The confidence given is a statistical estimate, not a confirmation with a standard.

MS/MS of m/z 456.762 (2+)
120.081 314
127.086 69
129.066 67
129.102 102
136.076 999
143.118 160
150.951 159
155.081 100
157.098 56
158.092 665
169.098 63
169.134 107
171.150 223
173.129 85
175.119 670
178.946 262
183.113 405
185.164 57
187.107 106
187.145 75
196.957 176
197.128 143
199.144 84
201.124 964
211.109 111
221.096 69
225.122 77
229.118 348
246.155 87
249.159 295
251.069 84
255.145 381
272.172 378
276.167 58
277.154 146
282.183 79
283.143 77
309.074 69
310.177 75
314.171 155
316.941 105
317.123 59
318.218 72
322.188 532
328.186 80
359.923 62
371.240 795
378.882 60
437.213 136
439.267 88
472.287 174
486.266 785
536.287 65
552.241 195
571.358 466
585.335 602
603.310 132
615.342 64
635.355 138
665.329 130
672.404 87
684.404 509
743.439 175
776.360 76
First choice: EVVVDVPR
Chance of being right: 99%
Modifications: none
Calculated monoisotopic mass: 911.5076 Da
Share of listed intensity explained: 50%
Bond coverage: 6 of 7
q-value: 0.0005
Protein match: ATPase AFG2 protein (PTSG_03785, F2U5D7)
Location: 567-574
Precursor neutral mass: 911.509 Da
Order not fixed by the main ion series: E1-V2
Peak annotations: y(1)-NH3+ 158.092; internal VP-CO 169.134; internal VV-CO 171.150; y(1)+ 175.119; internal VP 197.128; internal VV 199.144; a(2)+ 201.124; b(2)-H2O+ 211.109; b(2)+ 229.118; y(2)-NH3+ 255.145; y(2)+ 272.172; b(3)-H2O+ 310.177; internal VVD 314.171; b(3)+ 328.186; y(3)+ 371.240; y(4)+ 486.266; y(5)+ 585.335; y(6)+ 684.404

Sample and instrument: The proteins had been digested by trypsin.